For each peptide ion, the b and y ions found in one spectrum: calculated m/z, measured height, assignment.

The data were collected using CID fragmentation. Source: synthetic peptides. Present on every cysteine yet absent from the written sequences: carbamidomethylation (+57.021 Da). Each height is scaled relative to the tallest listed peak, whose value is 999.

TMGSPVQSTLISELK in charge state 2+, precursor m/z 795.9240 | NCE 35
[233.095, 30] [b2]
[260.197, 50] [y2]
[290.117, 20] [b3]
[377.149, 110] [b4]
[389.239, 30] [y3]
[402.247, 20] [y7(2+)]
[476.271, 280] [y4]
[573.270, 30] [b6]
[589.356, 130] [y5]
[607.853, 420] [y11(2+)]
[651.369, 130] [y12(2+)]
[679.880, 250] [y13(2+)]
[701.329, 90] [b7]
[702.440, 110] [y6]
[745.400, 70] [y14(2+)]
[788.361, 40] [b8]
[803.487, 80] [y7]
[889.408, 20] [b9]
[890.519, 290] [y8]
[1002.492, 50] [b10]
[1018.578, 290] [y9]
[1115.577, 100] [b11]
[1117.646, 50] [y10]
[1202.609, 20] [b12]
[1214.699, 999] [y11]
[1301.731, 60] [y12]
[1331.651, 30] [b13]
[1358.753, 290] [y13]
[1444.735, 30] [b14]

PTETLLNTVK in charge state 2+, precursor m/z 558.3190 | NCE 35
[199.108, 150] [b2]
[246.181, 30] [y2]
[328.150, 110] [b3]
[347.229, 70] [y3]
[394.747, 10] [y7(2+)]
[429.198, 120] [b4]
[459.269, 10] [y8(2+)]
[461.272, 280] [y4]
[509.793, 40] [y9(2+)]
[542.282, 150] [b5]
[574.356, 539] [y5]
[655.366, 120] [b6]
[687.440, 300] [y6]
[769.409, 40] [b7]
[788.488, 609] [y7]
[870.457, 40] [b8]
[917.530, 999] [y8]
[969.525, 290] [b9]
[1018.578, 450] [y9]

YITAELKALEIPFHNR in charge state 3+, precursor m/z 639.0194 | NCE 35
[277.155, 40] [b2]
[289.162, 10] [y2]
[335.675, 170] [y5(2+)]
[378.202, 20] [b3]
[392.217, 130] [y6(2+)]
[410.234, 10] [b7(2+)]
[426.221, 60] [y3]
[445.753, 40] [b8(2+)]
[502.295, 20] [b9(2+)]
[513.280, 20] [y8(2+)]
[548.799, 30] [y9(2+)]
[566.816, 50] [b10(2+)]
[573.289, 100] [y4]
[578.282, 40] [b5]
[612.846, 50] [y10(2+)]
[623.358, 90] [b11(2+)]
[669.388, 60] [y11(2+)]
[670.342, 490] [y5]
[671.884, 120] [b12(2+)]
[691.366, 40] [b6]
[733.909, 80] [y12(2+)]
[745.419, 10] [b13(2+)]
[769.428, 150] [y13(2+)]
[783.426, 50] [y6]
[813.948, 30] [b14(2+)]
[819.461, 20] [b7]
[819.952, 999] [y14(2+)]
[870.970, 20] [b15(2+)]
[876.494, 30] [y15(2+)]
[890.498, 20] [b8]
[912.469, 30] [y7]
[1003.582, 20] [b9]
[1096.590, 10] [y9]
[1132.625, 140] [b10]
[1245.709, 60] [b11]

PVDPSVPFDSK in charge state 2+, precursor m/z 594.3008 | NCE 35
[197.128, 160] [b2]
[234.145, 210] [y2]
[312.155, 649] [b3]
[349.172, 50] [y3]
[409.208, 20] [b4]
[438.727, 30] [y8(2+)]
[496.240, 130] [y4]
[545.774, 10] [y10(2+)]
[692.361, 30] [y6]
[779.393, 60] [y7]
[839.430, 10] [b8]
[876.446, 999] [y8]
[954.457, 250] [b9]
[991.473, 859] [y9]
[1041.489, 20] [b10]
[1090.542, 50] [y10]

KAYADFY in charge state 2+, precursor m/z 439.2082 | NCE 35
[182.081, 460] [y1]
[200.139, 20] [b2]
[329.150, 160] [y2]
[348.671, 20] [b6(2+)]
[363.203, 70] [b3]
[434.240, 30] [b4]
[515.214, 40] [y4]
[549.267, 190] [b5]
[678.277, 40] [y5]
[696.335, 999] [b6]

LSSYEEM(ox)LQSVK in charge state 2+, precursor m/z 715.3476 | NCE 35
[246.181, 76] [y2]
[288.155, 22] [b3]
[333.213, 825] [y3]
[425.721, 22] [y7(2+)]
[451.219, 43] [b4]
[461.272, 445] [y4]
[490.242, 65] [y8(2+)]
[571.774, 141] [y9(2+)]
[574.356, 423] [y5]
[580.261, 163] [b5]
[615.290, 890] [y10(2+)]
[658.806, 304] [y11(2+)]
[721.391, 141] [y6]
[850.434, 999] [y7]
[856.339, 141] [b7]
[969.423, 261] [b8]
[979.477, 966] [y8]
[1097.482, 630] [b9]
[1142.540, 369] [y9]
[1184.514, 98] [b10]
[1229.572, 413] [y10]
[1283.582, 217] [b11]
[1316.604, 76] [y11]

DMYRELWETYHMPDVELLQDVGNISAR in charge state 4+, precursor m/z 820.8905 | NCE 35
[246.156, 30] [y2]
[333.188, 110] [y3]
[358.706, 10] [y7(2+)]
[446.272, 50] [y4]
[480.249, 40] [y9(2+)]
[536.791, 30] [y10(2+)]
[560.315, 130] [y5]
[562.247, 20] [b8(2+)]
[617.337, 589] [y6]
[656.287, 20] [b15(3+)]
[699.301, 110] [b16(3+)]
[716.405, 200] [y7]
[736.996, 190] [b17(3+)]
[762.832, 10] [b11(2+)]
[763.039, 20] [y20(3+)]
[764.902, 20] [y14(2+)]
[774.690, 240] [b18(3+)]
[828.353, 20] [b12(2+)]
[831.432, 250] [y8]
[855.719, 230] [b20(3+)]
[876.879, 20] [b13(2+)]
[888.742, 90] [b21(3+)]
[907.749, 90] [b22(3+)]
[934.393, 70] [b14(2+)]
[945.763, 80] [b23(3+)]
[959.490, 200] [y9]
[983.927, 889] [b15(2+)]
[1012.469, 380] [b25(3+)]
[1036.148, 20] [b26(3+)]
[1048.448, 739] [b16(2+)]
[1072.575, 30] [y10]
[1104.990, 999] [b17(2+)]
[1161.532, 450] [b18(2+)]
[1225.561, 80] [b19(2+)]
[1283.075, 190] [b20(2+)]
[1332.609, 20] [b21(2+)]
[1418.141, 40] [b23(2+)]

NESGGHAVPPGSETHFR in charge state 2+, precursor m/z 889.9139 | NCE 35
[560.294, 20] [y4]
[582.227, 40] [b6]
[653.264, 120] [b7]
[689.337, 10] [y5]
[696.344, 20] [y13(2+)]
[724.855, 80] [y14(2+)]
[752.332, 649] [b8]
[768.371, 40] [y15(2+)]
[776.369, 10] [y6]
[833.390, 40] [y7]
[849.385, 20] [b9]
[930.443, 30] [y8]
[1027.496, 999] [y9]
[1126.564, 90] [y10]
[1197.601, 50] [y11]
[1604.709, 10] [b16]

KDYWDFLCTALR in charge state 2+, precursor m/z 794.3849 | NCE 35
[244.129, 60] [b2]
[288.203, 30] [y2]
[359.240, 70] [y3]
[407.193, 100] [b3]
[460.288, 130] [y4]
[591.292, 10] [y9(2+)]
[593.272, 110] [b4]
[620.318, 470] [y5]
[650.787, 10] [b10(2+)]
[672.824, 10] [y10(2+)]
[707.329, 10] [b11(2+)]
[708.299, 450] [b5]
[730.337, 10] [y11(2+)]
[733.403, 450] [y6]
[855.367, 100] [b6]
[880.471, 999] [y7]
[968.451, 150] [b7]
[995.498, 879] [y8]
[1128.482, 50] [b8]
[1181.577, 460] [y9]
[1229.530, 20] [b9]
[1300.567, 40] [b10]
[1344.641, 400] [y10]
[1413.651, 60] [b11]
[1459.667, 400] [y11]